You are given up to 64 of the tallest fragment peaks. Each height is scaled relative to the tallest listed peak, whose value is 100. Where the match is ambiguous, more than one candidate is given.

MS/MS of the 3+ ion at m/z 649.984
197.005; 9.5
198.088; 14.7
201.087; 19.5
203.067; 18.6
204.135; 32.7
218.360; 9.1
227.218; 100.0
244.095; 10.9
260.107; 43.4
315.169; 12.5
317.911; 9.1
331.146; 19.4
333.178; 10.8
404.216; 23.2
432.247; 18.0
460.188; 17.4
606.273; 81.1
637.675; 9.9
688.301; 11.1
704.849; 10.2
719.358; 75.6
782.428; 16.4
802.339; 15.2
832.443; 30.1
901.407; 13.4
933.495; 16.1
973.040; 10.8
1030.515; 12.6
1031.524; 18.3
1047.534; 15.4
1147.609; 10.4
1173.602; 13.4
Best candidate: MQAELDNVNTLLSDAEGK
Assignment confidence: 0.99
Other candidates: none found
Modifications: none; Elemental formula: C80H134N22O32S; Monoisotopic mass: 1946.9255 Da; Share of listed intensity explained: 64%; Backbone bonds with an ion: 13 of 17; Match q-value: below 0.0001; From protein: Myosin-9 isoform X1 (myh9b, A0AC58J082); Protein positions: 1281-1298; Organism: Danio rerio; Order not shown by the fragments: M1-Q2, L5-D6, S13-D14, G17-K18
Fragment ions: internal-AE = 201.087, internal-SD = 203.067, y(2) = 204.135, b(2) = 260.107, y(3)-18 = 315.169, b(3) = 331.146, y(3) = 333.178, y(4) = 404.216, b(4) = 460.188, y(6) = 606.273, b(6) = 688.301, y(7) = 719.358, b(7) = 802.339, y(8) = 832.443, b(8) = 901.407, y(9) = 933.495, y(10)-17 = 1030.515, y(10) = 1047.534

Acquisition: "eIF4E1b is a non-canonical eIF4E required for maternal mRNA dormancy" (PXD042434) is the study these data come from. Species sampled: Danio rerio. Anti-GFP agarose immunoprecipitation from oocyte or embryo lysates, on-bead tryptic digestion; nanoLC (PepMap C18, 120 min gradient) on Orbitrap Exploris 480 or Orbitrap Eclipse with FAIMS, data-dependent acquisition. Protease: trypsin. Fragmentation = HCD.